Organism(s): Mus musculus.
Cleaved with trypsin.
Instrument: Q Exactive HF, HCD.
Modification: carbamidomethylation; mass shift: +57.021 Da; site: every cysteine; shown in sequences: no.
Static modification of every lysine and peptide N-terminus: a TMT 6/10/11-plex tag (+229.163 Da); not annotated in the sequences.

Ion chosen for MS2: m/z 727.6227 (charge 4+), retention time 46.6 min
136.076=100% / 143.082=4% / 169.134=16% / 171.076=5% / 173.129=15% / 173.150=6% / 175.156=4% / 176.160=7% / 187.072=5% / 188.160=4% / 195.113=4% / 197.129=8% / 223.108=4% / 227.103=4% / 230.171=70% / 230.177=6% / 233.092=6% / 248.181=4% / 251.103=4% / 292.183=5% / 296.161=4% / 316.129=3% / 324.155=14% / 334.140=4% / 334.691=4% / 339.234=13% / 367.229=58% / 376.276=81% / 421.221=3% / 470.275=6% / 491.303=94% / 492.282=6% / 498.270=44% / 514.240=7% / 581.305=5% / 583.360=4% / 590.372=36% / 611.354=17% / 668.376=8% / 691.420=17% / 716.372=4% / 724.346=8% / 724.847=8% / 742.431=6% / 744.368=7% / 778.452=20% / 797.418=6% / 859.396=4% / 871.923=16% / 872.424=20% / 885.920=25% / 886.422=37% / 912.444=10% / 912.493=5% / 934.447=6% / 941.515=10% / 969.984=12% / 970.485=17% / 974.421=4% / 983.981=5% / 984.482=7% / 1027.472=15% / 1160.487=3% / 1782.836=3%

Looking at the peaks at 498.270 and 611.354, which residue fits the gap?
Gap: 113.084 | Match: leucine or isoleucine (L/I) | Residue mass: 113.084

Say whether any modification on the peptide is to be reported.
Yes. Modification list: deamidation on N20.

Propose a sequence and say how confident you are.
* HMLGEDDYTRPPEPVYSTVN[+0.9840]K (almost certain)

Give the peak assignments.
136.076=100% [imm Y] / 143.082=4% [?] / 169.134=16% [PV-CO internal] / 171.076=5% [?] / 173.129=15% [?] / 173.150=6% [?] / 175.156=4% [?] / 176.160=7% [?] / 187.072=5% [GE internal] / 188.160=4% [?] / 195.113=4% [PP internal] / 197.129=8% [PV internal] / 223.108=4% [YS-CO internal] / 227.103=4% [PE internal] / 230.171=70% [whole tag] / 230.177=6% [?] / 233.092=6% [YS-H2O internal] / 248.181=4% [?] / 251.103=4% [YS internal] / 292.183=5% [?] / 296.161=4% [?] / 316.129=3% [?] / 324.155=14% [PPE internal] / 334.140=4% [?] / 334.691=4% [b4++] / 339.234=13% [a1] / 367.229=58% [b1] / 376.276=81% [y1] / 421.221=3% [YTR internal] / 470.275=6% [a2] / 491.303=94% [y2] / 492.282=6% [?] / 498.270=44% [b2] / 514.240=7% [b7++] / 581.305=5% [?] / 583.360=4% [a3] / 590.372=36% [y3] / 611.354=17% [b3] / 668.376=8% [b4] / 691.420=17% [y4] / 716.372=4% [?] / 724.346=8% [b10++] / 724.847=8% [b10++ isotope] / 742.431=6% [?] / 744.368=7% [?] / 778.452=20% [y5] / 797.418=6% [b5] / 859.396=4% [?] / 871.923=16% [?] / 872.424=20% [?] / 885.920=25% [b13++] / 886.422=37% [b13++ isotope] / 912.444=10% [b6] / 912.493=5% [?] / 934.447=6% [b14++] / 941.515=10% [y6] / 969.984=12% [?] / 970.485=17% [?] / 974.421=4% [?] / 983.981=5% [b15++] / 984.482=7% [b15++ isotope] / 1027.472=15% [b7] / 1160.487=3% [?] / 1782.836=3% [?]

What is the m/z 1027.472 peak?
The identity of the m/z 1027.472 peak is b7: the first 7 residues (HMLGEDD), charge 1+.